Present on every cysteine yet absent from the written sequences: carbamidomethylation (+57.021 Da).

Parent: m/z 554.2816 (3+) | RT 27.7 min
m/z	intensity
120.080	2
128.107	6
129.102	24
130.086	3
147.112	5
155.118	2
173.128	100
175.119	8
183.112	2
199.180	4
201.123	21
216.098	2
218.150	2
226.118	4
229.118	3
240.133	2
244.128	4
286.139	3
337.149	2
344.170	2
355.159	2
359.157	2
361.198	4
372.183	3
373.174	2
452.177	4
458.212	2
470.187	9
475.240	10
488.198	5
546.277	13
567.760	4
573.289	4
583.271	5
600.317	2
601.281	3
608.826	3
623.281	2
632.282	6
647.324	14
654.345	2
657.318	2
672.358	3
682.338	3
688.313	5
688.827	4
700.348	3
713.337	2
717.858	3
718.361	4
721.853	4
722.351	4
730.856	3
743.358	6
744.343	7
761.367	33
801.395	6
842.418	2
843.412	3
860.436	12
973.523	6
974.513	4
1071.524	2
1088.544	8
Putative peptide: TVEDKDLVNTANWR
Posterior probability: 99%
Modified residues: none; Elemental formula: C71H113N21O25; Theoretical neutral mass: 1659.8216 Da; Precursor mass error: +0.8 ppm; Matched intensity: 71%
Identified fragments:
120.080	2	unassigned
128.107	6	unassigned
129.102	24	unassigned
130.086	3	unassigned
147.112	5	unassigned
155.118	2	unassigned
173.128	100	a2
175.119	8	y1
183.112	2	b2-H2O
199.180	4	unassigned
201.123	21	b2
216.098	2	int NT
218.150	2	unassigned
226.118	4	unassigned
229.118	3	int VE
240.133	2	unassigned
244.128	4	int DK
286.139	3	unassigned
337.149	2	unassigned
344.170	2	y2-NH3
355.159	2	int EDK-H2O
359.157	2	int DKD
361.198	4	y2
372.183	3	y6-H2O^2+
373.174	2	int EDK
452.177	4	unassigned
458.212	2	y3-NH3
470.187	9	unassigned
475.240	10	y3
488.198	5	int EDKD
546.277	13	y4
567.760	4	unassigned
573.289	4	b5
583.271	5	unassigned
600.317	2	unassigned
601.281	3	unassigned
608.826	3	y10^2+
623.281	2	unassigned
632.282	6	unassigned
647.324	14	y5
654.345	2	unassigned
657.318	2	unassigned
672.358	3	unassigned
682.338	3	unassigned
688.313	5	b6
688.827	4	unassigned
700.348	3	unassigned
713.337	2	unassigned
717.858	3	unassigned
718.361	4	unassigned
721.853	4	y12-H2O^2+
722.351	4	y12-NH3^2+
730.856	3	y12^2+
743.358	6	y6-H2O
744.343	7	y6-NH3
761.367	33	y6
801.395	6	b7
842.418	2	y7-H2O
843.412	3	y7-NH3
860.436	12	y7
973.523	6	y8
974.513	4	unassigned
1071.524	2	y9-NH3
1088.544	8	y9

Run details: Taxonomy: Homo sapiens. Conditions of this sample: material: urine; clinical group: healthy; extract: protein fraction (ultrafiltration retentate, digested); fraction: fraction 6; method: LC-MS/MS, Q Exactive. MS2 fragmentation method: HCD.